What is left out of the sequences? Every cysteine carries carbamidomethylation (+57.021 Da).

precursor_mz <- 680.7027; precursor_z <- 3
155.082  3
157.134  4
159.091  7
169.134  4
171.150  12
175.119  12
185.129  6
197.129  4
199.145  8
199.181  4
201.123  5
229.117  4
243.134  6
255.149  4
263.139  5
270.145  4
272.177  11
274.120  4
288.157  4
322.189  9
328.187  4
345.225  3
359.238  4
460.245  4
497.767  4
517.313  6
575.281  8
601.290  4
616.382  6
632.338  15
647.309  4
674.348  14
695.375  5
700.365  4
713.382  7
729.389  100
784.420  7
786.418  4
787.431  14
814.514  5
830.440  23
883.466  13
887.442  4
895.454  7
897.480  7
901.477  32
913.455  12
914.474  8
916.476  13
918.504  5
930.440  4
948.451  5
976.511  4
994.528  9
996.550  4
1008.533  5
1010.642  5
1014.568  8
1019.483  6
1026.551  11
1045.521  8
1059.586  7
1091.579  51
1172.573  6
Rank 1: VVEQGTVAELLATPGSELAR (99%)
Modified residues: none; Formula: C88H150N24O31; Calculated mass: 2039.0899 Da; Bond coverage: 13 of 19; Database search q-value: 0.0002; Species: Streptomyces rimosus; Neutral mass: 2039.086 Da
Ion assignments:
| m/z | ion |
|---|---|
| 729.389 | y7 |
| 901.477 | y9 |
| 830.440 | y8 |
| 632.338 | y6 |
| 883.466 | y9-18 |
| 175.119 | y1 |
| 171.150 | a2 |
| 913.455 | b9 |
| 1026.551 | b10 |
| 199.145 | b2 |
| 1014.568 | y10 |
| 895.454 | b9-18 |
| 784.420 | b8 |
| 713.382 | b7 |
| 243.134 | internal EL |
| 185.129 | internal LA |
| 695.375 | b7-18 |
| 201.123 | internal TV |
| 1008.533 | b10-18 |
| 229.117 | internal VE |
| 996.550 | y10-18 |
| 270.145 | internal ATP |
| 157.134 | internal LA-28 |
| 359.238 | y3 |
| 328.187 | b3 |
| 288.157 | y5(2+) |
| 155.082 | internal PG |

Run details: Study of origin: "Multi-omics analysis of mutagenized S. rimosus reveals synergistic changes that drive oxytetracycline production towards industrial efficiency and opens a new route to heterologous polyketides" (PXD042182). The analysed material came from Streptomyces rimosus subsp. rimosus. Conditions of this sample: material: cells. For digestion, trypsin was used. Mass spectrometer used: Q Exactive HF. Processing: isotope clusters collapsed and converted to charge 1; other peaks left as measured.